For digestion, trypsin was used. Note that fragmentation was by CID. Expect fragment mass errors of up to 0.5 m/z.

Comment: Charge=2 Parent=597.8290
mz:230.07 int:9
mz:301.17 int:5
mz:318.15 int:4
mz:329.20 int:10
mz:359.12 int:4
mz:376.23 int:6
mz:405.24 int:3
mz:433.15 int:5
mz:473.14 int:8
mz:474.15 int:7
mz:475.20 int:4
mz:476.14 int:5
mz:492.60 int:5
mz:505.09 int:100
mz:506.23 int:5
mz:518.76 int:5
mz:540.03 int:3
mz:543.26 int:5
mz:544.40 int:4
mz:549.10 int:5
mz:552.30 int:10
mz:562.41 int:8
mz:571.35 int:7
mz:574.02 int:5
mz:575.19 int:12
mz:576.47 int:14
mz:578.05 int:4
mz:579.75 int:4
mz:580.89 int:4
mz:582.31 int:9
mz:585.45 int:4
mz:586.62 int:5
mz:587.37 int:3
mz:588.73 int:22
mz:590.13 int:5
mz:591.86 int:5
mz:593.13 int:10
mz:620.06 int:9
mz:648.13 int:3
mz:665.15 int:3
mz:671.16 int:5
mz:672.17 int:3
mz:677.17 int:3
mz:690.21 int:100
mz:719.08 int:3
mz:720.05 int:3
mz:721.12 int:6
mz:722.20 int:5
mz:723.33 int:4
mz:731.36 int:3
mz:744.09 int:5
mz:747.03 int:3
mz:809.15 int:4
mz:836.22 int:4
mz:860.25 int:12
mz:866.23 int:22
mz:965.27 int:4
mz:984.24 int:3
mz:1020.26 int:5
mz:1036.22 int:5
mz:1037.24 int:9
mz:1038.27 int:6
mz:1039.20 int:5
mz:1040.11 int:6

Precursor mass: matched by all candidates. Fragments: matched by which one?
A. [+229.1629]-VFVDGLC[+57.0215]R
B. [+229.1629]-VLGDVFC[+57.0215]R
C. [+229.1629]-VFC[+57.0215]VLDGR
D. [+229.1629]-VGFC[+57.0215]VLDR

A, namely [+229.1629]-VFVDGLC[+57.0215]R.

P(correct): 0.99
Peak assignments: 505.09 y4+ | 690.21 b4+ | 866.23 y7+ | 588.73 parent-H2O++ | 860.25 b6+ | 575.19 b3+ | 329.20 b1+ | 620.06 y5+ | 506.23 y4+ isotope | 301.17 a1+ | 476.14 b2+